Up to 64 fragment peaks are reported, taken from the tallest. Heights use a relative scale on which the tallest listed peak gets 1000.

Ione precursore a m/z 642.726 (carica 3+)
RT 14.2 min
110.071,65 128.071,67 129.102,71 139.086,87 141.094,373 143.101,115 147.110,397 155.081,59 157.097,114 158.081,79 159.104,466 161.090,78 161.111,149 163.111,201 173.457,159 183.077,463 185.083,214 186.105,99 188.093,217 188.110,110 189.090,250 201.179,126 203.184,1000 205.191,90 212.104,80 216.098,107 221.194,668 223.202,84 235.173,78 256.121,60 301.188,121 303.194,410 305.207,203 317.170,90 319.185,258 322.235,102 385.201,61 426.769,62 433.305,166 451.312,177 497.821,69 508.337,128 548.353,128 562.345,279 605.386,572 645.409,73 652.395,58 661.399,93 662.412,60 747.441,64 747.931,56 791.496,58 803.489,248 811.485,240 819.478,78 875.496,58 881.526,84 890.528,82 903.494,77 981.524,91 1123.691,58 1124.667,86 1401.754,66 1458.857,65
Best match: [+304.2054]-KK[+304.2054]EEPTPGK[+304.2054] (65%); K[+304.2054]K[+304.2054]EEPTPGK[+304.2054] (30%)
Observed mass: 1925.156 Da
Ions assigned under the best match: 303.194 y3^2+, 433.305 b1, 451.312 y1, 497.821 b3^2+, 508.337 y2, 562.345 b4^2+, 605.386 y3, 652.395 b6-H2O^2+, 661.399 b6^2+, 747.441 y8^2+, 803.489 y5, 1123.691 b4, 1458.857 b8-NH3

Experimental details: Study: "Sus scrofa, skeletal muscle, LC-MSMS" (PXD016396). Source organism: Sus scrofa domesticus. Sample conditions: run type: fraction series; strain: Duroc x Landrace x Large White crossbred; material: longissimus dorsi skeletal muscle; multiplexed diets: control (1.31% lysine), lysine deficiency (0.83% lysine), lysine rescue, pooled reference; fraction: 8. Enzymatic digestion was performed using trypsin. The spectra come from Orbitrap Fusion, and fragmentation was by HCD.